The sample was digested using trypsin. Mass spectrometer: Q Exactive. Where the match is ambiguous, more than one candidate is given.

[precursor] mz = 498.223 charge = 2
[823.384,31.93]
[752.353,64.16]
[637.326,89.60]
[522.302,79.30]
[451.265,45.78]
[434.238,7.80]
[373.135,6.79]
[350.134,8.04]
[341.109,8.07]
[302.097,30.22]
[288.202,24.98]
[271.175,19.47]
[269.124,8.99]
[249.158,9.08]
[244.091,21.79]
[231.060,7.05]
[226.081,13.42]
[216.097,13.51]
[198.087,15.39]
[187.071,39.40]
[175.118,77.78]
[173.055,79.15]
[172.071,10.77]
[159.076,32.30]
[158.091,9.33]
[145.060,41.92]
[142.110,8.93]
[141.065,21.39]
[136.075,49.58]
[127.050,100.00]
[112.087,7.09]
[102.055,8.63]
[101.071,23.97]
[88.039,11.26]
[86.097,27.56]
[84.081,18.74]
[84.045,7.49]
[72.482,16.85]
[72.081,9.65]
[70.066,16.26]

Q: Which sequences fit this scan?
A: GDADDAYIR (99%)

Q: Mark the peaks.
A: L/I immonium (86.10), D immonium (88.04), R-17 immonium (112.09), Y immonium (136.08), a2 (145.06), y1-17 (158.09), internal-DA-28 (159.08), b2 (173.06), y1 (175.12), internal-DA (187.07), a3 (216.10), b3-18 (226.08), internal-DD (231.06), b3 (244.09), y2-17 (271.18), y2 (288.20), internal-DAD (302.10), b4-18 (341.11), internal-DAY (350.13), internal-ADDA (373.14), y3-17 (434.24), y3 (451.27), y4 (522.30), y5 (637.33), y6 (752.35), y7 (823.38)

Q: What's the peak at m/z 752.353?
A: For m/z 752.353, the assignment is y6: the last 6 residues (DDAYIR), charge 1+.

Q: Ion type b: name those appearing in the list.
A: b2 and b3.

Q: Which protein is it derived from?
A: Cell division protein ZapA (NITMOv2_4172, A0A0K2GIV8), residues 18 to 26.

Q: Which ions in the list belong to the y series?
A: y1, y2, y3, y4, y5, y6 and y7.